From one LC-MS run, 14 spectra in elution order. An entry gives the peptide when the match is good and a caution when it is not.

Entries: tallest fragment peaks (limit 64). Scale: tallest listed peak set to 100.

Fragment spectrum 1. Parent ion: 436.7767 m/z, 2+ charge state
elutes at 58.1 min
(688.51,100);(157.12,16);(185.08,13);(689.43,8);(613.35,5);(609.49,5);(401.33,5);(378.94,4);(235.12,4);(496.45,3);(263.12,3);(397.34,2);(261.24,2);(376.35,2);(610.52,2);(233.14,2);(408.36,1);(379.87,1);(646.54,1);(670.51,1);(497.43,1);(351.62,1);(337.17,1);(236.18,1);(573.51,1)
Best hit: AIN[Deamidated]SILIK
Confidence: very high, 98%
Elemental formula: C40H73N9O12
Monoisotopic mass: 871.5379 Da
Precursor mass error: +1.1 ppm
Backbone bonds with an ion: 3 of 7
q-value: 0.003
Species: Mesomycoplasma hyopneumoniae
Fragment annotation:
y6 688.51
a2 157.12
b2 185.08
y6 isotope 689.43
b6 613.35
y7^2+ 401.33

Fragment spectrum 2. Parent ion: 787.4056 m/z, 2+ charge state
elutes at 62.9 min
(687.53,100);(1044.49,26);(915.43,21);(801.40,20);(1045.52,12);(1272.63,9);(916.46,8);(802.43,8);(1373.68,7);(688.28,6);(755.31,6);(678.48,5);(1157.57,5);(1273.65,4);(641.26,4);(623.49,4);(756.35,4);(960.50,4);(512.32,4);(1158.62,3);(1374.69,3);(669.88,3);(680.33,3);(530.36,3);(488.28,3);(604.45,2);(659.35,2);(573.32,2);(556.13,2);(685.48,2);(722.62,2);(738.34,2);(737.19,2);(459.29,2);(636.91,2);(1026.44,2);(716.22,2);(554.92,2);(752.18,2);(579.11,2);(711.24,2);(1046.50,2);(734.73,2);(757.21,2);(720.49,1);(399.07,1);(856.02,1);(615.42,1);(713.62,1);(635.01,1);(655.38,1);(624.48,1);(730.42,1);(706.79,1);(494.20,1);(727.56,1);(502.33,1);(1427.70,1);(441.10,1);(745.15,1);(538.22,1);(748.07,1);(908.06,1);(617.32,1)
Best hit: TVTN[Deamidated]LENPSEEVLK
Confidence: very high, 99%
Elemental formula: C67H112N16O27
Monoisotopic mass: 1572.7883 Da
Precursor mass error: +5.3 ppm
Backbone bonds with an ion: 7 of 13
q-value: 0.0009
Species: Mesomycoplasma hyopneumoniae
Fragment annotation:
y12^2+ 687.53
y9 1044.49
y8 915.43
y7 801.40
y9 isotope 1045.52
y11 1272.63
y8 isotope 916.46
y7 isotope 802.43
y12 1373.68
b7-H2O 755.31
y12-H2O^2+ 678.48
y10 1157.57
y11 isotope 1273.65
b6-H2O 641.26
b5-H2O 512.32
y10 isotope 1158.62
y12 isotope 1374.69
b5 530.36
y4 488.28
b6 659.35

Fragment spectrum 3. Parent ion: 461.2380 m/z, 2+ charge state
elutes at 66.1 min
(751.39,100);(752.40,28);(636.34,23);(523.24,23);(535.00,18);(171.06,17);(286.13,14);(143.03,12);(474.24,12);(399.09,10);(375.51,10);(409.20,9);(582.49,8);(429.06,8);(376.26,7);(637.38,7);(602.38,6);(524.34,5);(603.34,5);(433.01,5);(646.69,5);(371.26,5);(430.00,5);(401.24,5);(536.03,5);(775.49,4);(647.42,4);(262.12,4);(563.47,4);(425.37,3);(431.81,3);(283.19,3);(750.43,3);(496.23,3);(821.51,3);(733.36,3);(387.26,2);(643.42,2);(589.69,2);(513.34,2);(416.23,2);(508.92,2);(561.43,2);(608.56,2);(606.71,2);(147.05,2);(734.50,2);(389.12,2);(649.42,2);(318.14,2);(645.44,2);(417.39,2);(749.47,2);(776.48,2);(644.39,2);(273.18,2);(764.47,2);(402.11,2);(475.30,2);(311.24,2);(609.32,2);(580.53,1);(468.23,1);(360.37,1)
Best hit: GLDLNFDK
Confidence: very high, 99%
Elemental formula: C41H64N10O14
Monoisotopic mass: 920.4603 Da
Precursor mass error: +1.2 ppm
Backbone bonds with an ion: 6 of 7
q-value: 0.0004
Species: Mesomycoplasma hyopneumoniae
Fragment annotation:
y6 751.39
y6 isotope 752.40
y5 636.34
y4 523.24
b2 171.06
b3 286.13
a2 143.03
b4 399.09
y3 409.20
y6^2+ 376.26
y5 isotope 637.38
y4 isotope 524.34
a4 371.26
b7 775.49
y2 262.12
b5-NH3 496.23
y6-H2O 733.36
b5 513.34
b7 isotope 776.48

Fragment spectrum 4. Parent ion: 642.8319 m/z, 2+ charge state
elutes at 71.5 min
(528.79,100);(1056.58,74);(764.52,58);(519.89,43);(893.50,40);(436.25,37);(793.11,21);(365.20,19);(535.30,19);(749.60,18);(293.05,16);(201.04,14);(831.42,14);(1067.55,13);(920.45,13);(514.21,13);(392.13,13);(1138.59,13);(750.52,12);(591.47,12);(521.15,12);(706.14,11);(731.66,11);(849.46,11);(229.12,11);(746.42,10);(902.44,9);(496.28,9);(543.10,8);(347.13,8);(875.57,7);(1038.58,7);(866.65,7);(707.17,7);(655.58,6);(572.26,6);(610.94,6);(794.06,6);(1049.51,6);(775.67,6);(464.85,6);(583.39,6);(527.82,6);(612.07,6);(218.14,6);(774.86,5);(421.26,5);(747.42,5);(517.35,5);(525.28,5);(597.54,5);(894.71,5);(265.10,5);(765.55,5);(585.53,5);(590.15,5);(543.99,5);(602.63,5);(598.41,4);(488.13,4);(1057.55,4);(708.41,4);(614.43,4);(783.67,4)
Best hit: DIYEQTVAFAK
Confidence: very high, 99%
Elemental formula: C59H89N13O19
Monoisotopic mass: 1283.6398 Da
Precursor mass error: +7.4 ppm
Backbone bonds with an ion: 9 of 10
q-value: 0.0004
Species: Mesomycoplasma hyopneumoniae
Fragment annotation:
y9^2+ 528.79
y9 1056.58
y7 764.52
y9-H2O^2+ 519.89
y8 893.50
y4 436.25
y3 365.20
y5 535.30
a2 or y2-NH3 201.04
b7-H2O 831.42
b9 1067.55
b8 920.45
b3 392.13
b10 1138.59
b4 521.15
b7 849.46
b2 229.12
y7-H2O 746.42
b8-H2O 902.44
y8-H2O 875.57
y9-H2O 1038.58
b9-H2O 1049.51
y2 218.14
y5-H2O 517.35
y7 isotope 765.55
y10^2+ 585.53
y9 isotope 1057.55

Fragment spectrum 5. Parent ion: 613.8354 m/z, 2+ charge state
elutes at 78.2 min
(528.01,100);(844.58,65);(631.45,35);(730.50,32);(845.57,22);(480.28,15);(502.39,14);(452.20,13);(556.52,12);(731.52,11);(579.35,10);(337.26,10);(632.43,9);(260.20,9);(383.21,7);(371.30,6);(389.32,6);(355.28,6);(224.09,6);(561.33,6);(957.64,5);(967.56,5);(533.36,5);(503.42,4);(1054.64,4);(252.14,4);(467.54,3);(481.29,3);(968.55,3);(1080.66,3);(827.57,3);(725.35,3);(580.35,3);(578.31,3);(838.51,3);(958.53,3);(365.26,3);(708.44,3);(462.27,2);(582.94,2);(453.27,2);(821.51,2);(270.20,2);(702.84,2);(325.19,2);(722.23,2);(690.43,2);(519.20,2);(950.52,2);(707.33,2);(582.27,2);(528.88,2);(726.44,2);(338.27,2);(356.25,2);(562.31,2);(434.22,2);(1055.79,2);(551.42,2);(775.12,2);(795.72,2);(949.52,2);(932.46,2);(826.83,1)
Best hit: N[Deamidated]GPINVELELK
Confidence: very high, 98%
Elemental formula: C54H91N13O19
Monoisotopic mass: 1225.6554 Da
Precursor mass error: +0.7 ppm
Backbone bonds with an ion: 10 of 10
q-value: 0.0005
Species: Mesomycoplasma hyopneumoniae
Fragment annotation:
y9^2+ 528.01
y7 844.58
y5 631.45
y6 730.50
y7 isotope 845.57
b5-NH3 480.28
y4 502.39
y10^2+ 556.52
y6 isotope 731.52
b6-NH3 579.35
y5 isotope 632.43
y2 260.20
b4 383.21
y3-H2O 371.30
y3 389.32
a4 355.28
y8 957.64
b9 967.56
y4 isotope 503.42
y9 1054.64
b3-H2O 252.14
b5-NH3 isotope 481.29
b9 isotope 968.55
b10 1080.66
y7-NH3 827.57
b7 725.35
b6-NH3 isotope 580.35
b6-H2O 578.31
b8 838.51
y8 isotope 958.53
b4-H2O 365.26
b7-NH3 708.44
b8-NH3 821.51
b3 270.20
b9-NH3 950.52
b7-H2O 707.33
y9 isotope 1055.79
b9-H2O 949.52

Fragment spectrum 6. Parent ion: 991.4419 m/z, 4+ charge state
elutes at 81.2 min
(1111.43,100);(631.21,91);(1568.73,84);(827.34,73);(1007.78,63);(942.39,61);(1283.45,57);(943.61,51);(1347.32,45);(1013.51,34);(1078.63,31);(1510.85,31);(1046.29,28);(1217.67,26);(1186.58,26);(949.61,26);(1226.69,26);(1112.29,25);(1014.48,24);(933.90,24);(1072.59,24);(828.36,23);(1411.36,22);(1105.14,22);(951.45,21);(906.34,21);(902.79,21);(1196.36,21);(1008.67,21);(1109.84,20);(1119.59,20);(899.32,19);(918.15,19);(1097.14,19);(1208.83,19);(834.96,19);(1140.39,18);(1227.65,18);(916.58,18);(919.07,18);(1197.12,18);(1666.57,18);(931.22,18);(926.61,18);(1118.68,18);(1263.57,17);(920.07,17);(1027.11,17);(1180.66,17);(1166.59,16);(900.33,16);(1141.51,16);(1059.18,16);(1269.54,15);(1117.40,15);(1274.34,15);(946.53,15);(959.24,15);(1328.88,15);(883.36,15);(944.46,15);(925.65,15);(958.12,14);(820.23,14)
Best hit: SSPSTPTSWYDHQTEMQSWSQIQQQADPVPEEEK with an M+1 precursor
Confidence: very low, 30%
Also possible: SSPSTPTSWYDHQ[Deamidated]TEMQSWSQIQQQADPVPEEEK - very low, 20%; SSPSTPTSWYDHQTEMQ[Deamidated]SWSQIQQQADPVPEEEK - very low, 15%; SSPSTPTSWYDHQTEMQSWSQ[Deamidated]IQQQADPVPEEEK - very low, 10%
Fragment annotation, assuming the first:
y5 631.21
y7 827.34
y8 942.39
b22^2+ 1283.45
b23^2+ 1347.32
y9 1013.51
b26^2+ or y13 1510.85
b21-H2O^2+ 1217.67
b21^2+ 1226.69
y9 isotope 1014.48
y7 isotope 828.36
b24^2+ 1411.36
y10 1141.51
y11 1269.54

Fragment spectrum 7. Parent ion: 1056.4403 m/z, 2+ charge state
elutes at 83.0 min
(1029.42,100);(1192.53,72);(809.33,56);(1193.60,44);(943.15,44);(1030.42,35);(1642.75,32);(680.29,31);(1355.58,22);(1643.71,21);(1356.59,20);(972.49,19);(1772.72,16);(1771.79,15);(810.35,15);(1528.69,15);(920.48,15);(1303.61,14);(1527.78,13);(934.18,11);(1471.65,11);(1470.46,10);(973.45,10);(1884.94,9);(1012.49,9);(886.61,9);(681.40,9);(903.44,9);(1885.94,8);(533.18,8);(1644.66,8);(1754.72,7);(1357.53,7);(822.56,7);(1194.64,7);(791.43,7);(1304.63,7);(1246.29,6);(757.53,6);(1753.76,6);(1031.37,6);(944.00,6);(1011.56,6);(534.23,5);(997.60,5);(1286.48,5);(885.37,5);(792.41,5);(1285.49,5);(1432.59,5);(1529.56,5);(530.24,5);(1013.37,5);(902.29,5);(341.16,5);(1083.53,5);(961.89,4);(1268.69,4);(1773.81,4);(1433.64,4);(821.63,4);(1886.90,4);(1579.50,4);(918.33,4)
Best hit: NILEN[Deamidated]GDYYGYEFNEDR
Confidence: high, 90%
Elemental formula: C93H126N22O35
Monoisotopic mass: 2110.8756 Da
Precursor mass error: -4.5 ppm
Backbone bonds with an ion: 12 of 16
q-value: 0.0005
Species: Mesomycoplasma hyopneumoniae
Fragment annotation:
y8 1029.42
y9 1192.53
y6 809.33
y9 isotope 1193.60
y15^2+ 943.15
y8 isotope 1030.42
y13 1642.75
y5 680.29
y10 1355.58
y13 isotope 1643.71
y10 isotope 1356.59
y7 972.49
y14 isotope 1772.72
y14 1771.79
y6 isotope 810.35
y12 isotope 1528.69
b8 920.48
b11 1303.61
y12 1527.78
y15-H2O^2+ 934.18
y11 isotope 1471.65
y11 1470.46
y7 isotope 973.45
y15 1884.94
y8-NH3 1012.49
y14^2+ 886.61
y5 isotope 681.40
b8-NH3 903.44
y15 isotope 1885.94
y4 533.18
y14-NH3 1754.72
y6-H2O 791.43
b11 isotope 1304.63
b7 757.53
y14-H2O 1753.76
y8-H2O 1011.56
b11-NH3 1286.48
b11-H2O 1285.49
b12 1432.59
y8-NH3 isotope 1013.37
b8-H2O 902.29
b3 341.16
b9 1083.53
b12 isotope 1433.64

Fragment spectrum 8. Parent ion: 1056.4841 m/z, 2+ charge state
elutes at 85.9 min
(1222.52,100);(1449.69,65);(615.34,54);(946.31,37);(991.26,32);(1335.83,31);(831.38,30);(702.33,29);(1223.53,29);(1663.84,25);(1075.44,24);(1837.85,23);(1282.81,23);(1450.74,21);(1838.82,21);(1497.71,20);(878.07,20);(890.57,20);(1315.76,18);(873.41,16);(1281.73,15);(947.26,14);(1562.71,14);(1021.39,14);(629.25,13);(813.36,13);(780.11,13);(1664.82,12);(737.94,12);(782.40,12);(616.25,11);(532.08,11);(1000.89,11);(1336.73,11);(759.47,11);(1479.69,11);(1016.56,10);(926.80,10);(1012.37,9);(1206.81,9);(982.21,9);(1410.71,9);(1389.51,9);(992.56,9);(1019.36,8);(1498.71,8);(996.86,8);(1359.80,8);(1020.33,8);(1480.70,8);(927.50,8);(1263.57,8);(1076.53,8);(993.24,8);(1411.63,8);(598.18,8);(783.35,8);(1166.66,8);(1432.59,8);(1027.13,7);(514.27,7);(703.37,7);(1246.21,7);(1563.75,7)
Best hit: MPGYTINLFEDESPQDQK
Confidence: very high, 99%
Elemental formula: C92H138N22O33S
Monoisotopic mass: 2110.9517 Da
Precursor mass error: +0.9 ppm
Backbone bonds with an ion: 12 of 17
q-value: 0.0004
Species: Mesomycoplasma hyopneumoniae
Fragment annotation:
y10 1222.52
y12 1449.69
y5 615.34
y8 946.31
y17^2+ 991.26
y11 1335.83
y7 831.38
y6 702.33
y10 isotope 1223.53
y14 1663.84
y9 1075.44
b16 1837.85
y12 isotope 1450.74
b16 isotope 1838.82
b13 1497.71
b8 890.57
b8-NH3 873.41
b11 1281.73
y8 isotope 947.26
y13 1562.71
y7-H2O 813.36
y14 isotope 1664.82
y5 isotope 616.25
y11 isotope 1336.73
b7-H2O 759.47
b13-H2O 1479.69
b12 1410.71
b13 isotope 1498.71
b11-H2O 1263.57
y9 isotope 1076.53
b12 isotope 1411.63
y5-NH3 598.18
b10 1166.66
y12-NH3 1432.59
y6 isotope 703.37
y13 isotope 1563.75

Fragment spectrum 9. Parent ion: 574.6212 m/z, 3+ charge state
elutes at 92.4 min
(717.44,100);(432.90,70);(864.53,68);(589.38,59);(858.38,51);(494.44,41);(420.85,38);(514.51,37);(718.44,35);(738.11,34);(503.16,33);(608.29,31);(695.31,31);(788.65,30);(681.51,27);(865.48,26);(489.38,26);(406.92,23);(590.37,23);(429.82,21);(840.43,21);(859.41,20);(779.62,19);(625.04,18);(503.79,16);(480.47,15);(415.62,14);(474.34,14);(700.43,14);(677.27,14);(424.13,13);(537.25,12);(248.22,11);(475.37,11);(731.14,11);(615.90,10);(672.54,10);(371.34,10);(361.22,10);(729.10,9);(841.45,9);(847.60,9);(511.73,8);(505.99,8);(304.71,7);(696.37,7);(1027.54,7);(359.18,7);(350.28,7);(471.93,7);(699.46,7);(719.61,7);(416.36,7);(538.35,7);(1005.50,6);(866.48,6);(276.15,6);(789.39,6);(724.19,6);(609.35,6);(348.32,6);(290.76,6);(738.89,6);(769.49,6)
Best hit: N[Deamidated]GHQVASYFQDLLTK
Confidence: high, 90%
Elemental formula: C77H116N20O25
Monoisotopic mass: 1720.8420 Da
Precursor mass error: -0.2 ppm
Backbone bonds with an ion: 10 of 14
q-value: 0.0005
Species: Mesomycoplasma hyopneumoniae
Fragment annotation:
y6 717.44
y7^2+ 432.90
y7 864.53
y5 589.38
b8 858.38
b9-H2O^2+ 494.44
b8-H2O^2+ 420.85
y8^2+ 514.51
y6 isotope 718.44
b13^2+ 738.11
b9^2+ 503.16
b6 608.29
b7 695.31
b14^2+ 788.65
b12^2+ 681.51
y7 isotope 865.48
y5 isotope 590.37
b8^2+ 429.82
b8 isotope 859.41
b14-H2O^2+ 779.62
b11^2+ 625.04
y4 474.34
y6-NH3 700.43
b7-H2O 677.27
b5 537.25
y2 248.22
b11-H2O^2+ 615.90
b12-H2O^2+ 672.54
y3 361.22
b13-H2O^2+ 729.10
b6^2+ 304.71
b7 isotope 696.37
y8 1027.54
y6^2+ 359.18
y6-H2O 699.46
b9 1005.50
b6 isotope 609.35
b7^2+ 348.32

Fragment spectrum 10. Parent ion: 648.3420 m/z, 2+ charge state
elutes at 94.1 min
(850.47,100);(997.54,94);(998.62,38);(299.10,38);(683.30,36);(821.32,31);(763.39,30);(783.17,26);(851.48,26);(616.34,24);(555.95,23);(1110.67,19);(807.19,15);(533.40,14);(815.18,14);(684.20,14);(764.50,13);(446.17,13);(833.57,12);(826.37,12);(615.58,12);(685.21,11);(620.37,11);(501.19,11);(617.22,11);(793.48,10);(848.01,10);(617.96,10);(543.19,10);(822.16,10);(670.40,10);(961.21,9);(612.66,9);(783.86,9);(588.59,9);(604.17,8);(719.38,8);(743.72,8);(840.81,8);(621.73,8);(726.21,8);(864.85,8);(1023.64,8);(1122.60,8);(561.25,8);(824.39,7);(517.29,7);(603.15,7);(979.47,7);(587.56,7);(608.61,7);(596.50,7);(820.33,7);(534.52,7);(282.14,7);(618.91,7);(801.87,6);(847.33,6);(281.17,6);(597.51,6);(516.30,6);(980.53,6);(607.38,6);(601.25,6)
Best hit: NALFSFN[Deamidated]NLVR
Confidence: moderate, 75%
Also possible: NALFSFNN[Deamidated]LVR - very low, 20%
Same sequence; the site is what is uncertain.
Species: Mesomycoplasma hyopneumoniae
Fragment annotation, assuming the first:
y7 850.47
y8 997.54
y8 isotope 998.62
b3 299.10
y6 763.39
y7 isotope 851.48
y5 616.34
y9^2+ 555.95
y9 1110.67
b5 533.40
y6 isotope 764.50
b4 446.17
y4 501.19
y5 isotope 617.22
y8-H2O 979.47
b5 isotope 534.52
b3-NH3 282.14
b3-H2O 281.17
b5-NH3 516.30

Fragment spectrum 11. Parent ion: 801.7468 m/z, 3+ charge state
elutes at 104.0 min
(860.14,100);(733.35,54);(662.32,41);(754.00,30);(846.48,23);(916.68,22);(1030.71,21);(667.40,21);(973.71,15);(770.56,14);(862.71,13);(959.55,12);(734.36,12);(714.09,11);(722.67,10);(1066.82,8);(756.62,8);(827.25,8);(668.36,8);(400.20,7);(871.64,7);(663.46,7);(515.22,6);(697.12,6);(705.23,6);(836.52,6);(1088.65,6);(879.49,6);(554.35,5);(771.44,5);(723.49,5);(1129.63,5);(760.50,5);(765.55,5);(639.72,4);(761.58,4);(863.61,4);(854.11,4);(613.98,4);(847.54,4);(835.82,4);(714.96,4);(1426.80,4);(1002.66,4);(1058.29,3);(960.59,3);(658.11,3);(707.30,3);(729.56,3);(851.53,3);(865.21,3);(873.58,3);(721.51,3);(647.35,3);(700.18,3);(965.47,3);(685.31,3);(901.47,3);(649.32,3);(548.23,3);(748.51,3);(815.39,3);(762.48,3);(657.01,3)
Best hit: ETINNILVNNPAEILAFDQPR + a sodium ion in place of a proton (+21.982 Da) (site open)
Confidence: high, 90%
Species: Mesomycoplasma hyopneumoniae
Fragment annotation:
y15^2+ 860.14
y6 733.35
y5 662.32
y13^2+ 754.00
y7 846.48
y16^2+ 916.68
y18^2+ 1030.71
b6-H2O 667.40
y17^2+ 973.71
b14-H2O^2+ 770.56
b16-H2O^2+ 862.71
y8 959.55
y6 isotope 734.36
b13-H2O^2+ 714.09
b13^2+ 722.67
b19^2+ 1066.82
y3 400.20
b16^2+ 871.64
y5 isotope 663.46
y4 515.22
b8-H2O 879.49
y7 isotope 847.54
b18^2+ 1002.66
y8 isotope 960.59
b12^2+ 647.35
b6 685.31

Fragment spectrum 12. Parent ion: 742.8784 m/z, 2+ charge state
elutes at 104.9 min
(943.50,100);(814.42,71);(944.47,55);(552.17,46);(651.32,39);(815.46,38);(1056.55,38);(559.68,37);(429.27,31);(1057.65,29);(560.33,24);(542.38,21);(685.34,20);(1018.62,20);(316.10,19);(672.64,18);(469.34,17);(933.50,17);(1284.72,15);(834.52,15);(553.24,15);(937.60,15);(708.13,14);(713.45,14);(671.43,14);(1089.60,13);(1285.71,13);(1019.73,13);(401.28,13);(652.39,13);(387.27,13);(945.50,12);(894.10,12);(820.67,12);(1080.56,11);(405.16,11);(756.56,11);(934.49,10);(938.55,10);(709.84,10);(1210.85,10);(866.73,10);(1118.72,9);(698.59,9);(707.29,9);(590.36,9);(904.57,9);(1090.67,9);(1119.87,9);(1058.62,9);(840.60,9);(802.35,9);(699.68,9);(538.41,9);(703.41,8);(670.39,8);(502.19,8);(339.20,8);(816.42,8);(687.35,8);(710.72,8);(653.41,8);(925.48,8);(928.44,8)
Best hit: ISDLLEYVFEEK
Confidence: very high, 99%
Elemental formula: C69H105N13O23
Monoisotopic mass: 1483.7446 Da
Precursor mass error: -1.6 ppm
Backbone bonds with an ion: 8 of 11
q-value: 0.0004
Species: Mesomycoplasma hyopneumoniae
Fragment annotation:
y7 943.50
y6 814.42
y7 isotope 944.47
y4 552.17
y5 651.32
y6 isotope 815.46
y8 1056.55
b4 429.27
y8 isotope 1057.65
b5 542.38
b3 316.10
b8 933.50
y10 1284.72
b7 834.52
y4 isotope 553.24
b6 671.43
y10 isotope 1285.71
a4 401.28
y5 isotope 652.39
b9 1080.56
y3 405.16
b8 isotope 934.49
y7-H2O 925.48

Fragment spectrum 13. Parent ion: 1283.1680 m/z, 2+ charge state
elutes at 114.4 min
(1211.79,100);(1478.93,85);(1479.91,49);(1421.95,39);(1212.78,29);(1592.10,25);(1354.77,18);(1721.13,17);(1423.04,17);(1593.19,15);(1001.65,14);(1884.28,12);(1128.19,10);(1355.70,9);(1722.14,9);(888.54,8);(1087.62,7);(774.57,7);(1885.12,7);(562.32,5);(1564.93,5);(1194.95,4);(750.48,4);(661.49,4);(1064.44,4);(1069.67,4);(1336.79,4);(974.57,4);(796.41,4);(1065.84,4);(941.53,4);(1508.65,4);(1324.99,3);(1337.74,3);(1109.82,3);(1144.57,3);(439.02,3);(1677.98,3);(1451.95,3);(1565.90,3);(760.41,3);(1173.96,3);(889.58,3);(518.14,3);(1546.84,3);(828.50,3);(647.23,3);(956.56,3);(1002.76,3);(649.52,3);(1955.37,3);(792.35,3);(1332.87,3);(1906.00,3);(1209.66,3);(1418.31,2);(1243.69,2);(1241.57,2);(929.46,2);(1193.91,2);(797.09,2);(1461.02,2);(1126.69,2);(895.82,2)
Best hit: FYQN[Deamidated]GAYELGPIPIINIVSEAQK
Confidence: high, 90%
Elemental formula: C119H181N27O36
Monoisotopic mass: 2564.3163 Da
Precursor mass error: +2.0 ppm
Backbone bonds with an ion: 15 of 22
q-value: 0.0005
Species: Mesomycoplasma hyopneumoniae
Fragment annotation:
y11 1211.79
y14 1478.93
y14 isotope 1479.91
y13 1421.95
y11 isotope 1212.78
y15 1592.10
b12 1354.77
y16 1721.13
y13 isotope 1423.04
y15 isotope 1593.19
y9 1001.65
y17 1884.28
y21^2+ 1128.19
b12 isotope 1355.70
y16 isotope 1722.14
y8 888.54
b9 1087.62
y7 774.57
y17 isotope 1885.12
y5 562.32
b14 1564.93
y6 661.49
y20^2+ 1064.44
b9-H2O 1069.67
b12-H2O 1336.79
b8 974.57
y12 1324.99
b10 1144.57
b15 1677.98
b13 1451.95
b14 isotope 1565.90
y8 isotope 889.58
b14-H2O 1546.84
b7-NH3 828.50
b8-H2O 956.56
y9 isotope 1002.76
b11 1241.57
y11-H2O 1193.91
y14-H2O 1461.02
b10-H2O 1126.69

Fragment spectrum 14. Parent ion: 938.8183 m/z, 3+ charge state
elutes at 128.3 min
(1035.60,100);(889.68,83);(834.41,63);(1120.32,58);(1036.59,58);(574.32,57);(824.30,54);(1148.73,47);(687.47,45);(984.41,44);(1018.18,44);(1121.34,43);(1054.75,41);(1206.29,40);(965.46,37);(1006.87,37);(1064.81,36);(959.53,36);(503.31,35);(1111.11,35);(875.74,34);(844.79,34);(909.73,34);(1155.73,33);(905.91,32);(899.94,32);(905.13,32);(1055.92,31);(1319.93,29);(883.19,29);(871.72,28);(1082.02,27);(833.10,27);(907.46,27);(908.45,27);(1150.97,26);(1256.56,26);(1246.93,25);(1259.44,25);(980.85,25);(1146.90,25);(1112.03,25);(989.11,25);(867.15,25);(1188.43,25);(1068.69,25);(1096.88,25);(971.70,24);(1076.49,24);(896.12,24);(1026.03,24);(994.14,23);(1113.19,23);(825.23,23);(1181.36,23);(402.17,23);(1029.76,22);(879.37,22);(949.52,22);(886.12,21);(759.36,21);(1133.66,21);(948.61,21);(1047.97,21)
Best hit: QGDENFKFEILSQQISNFIATVQR with an M+2 precursor
Confidence: high, 90%
Elemental formula: C125H194N34O40
Monoisotopic mass: 2811.4192 Da
Backbone bonds with an ion: 10 of 23
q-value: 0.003
Species: Mesomycoplasma hyopneumoniae
Fragment annotation:
y9 1035.60
b15^2+ 889.68
y7 834.41
b19^2+ 1120.32
y9 isotope 1036.59
y5 574.32
y10 1148.73
y6 687.47
b21^2+ 1206.29
y4 503.31
b20^2+ 1155.73
b23^2+ 1319.93
b14^2+ 833.10
y21^2+ 1256.56
y3 or a4 402.17
b8-NH3 949.52
y8 948.61

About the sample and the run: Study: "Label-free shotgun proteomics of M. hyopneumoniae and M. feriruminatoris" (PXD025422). Species listed for the study: Mesomycoplasma hyopneumoniae 232 and Mycoplasma feriruminatoris. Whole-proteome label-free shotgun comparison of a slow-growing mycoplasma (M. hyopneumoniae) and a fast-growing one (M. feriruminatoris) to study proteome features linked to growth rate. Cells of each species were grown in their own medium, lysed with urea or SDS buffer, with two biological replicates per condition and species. Experimental condition: strain: 232; material: cells; medium: Hayflick medium without glucose with 0.5% sodium pyruvate; time: 48 h growth. Proteins were proteolysed with trypsin. MS/MS on LTQ Orbitrap Velos, fragmentation by CID. Fragment tolerance: 0.5 m/z.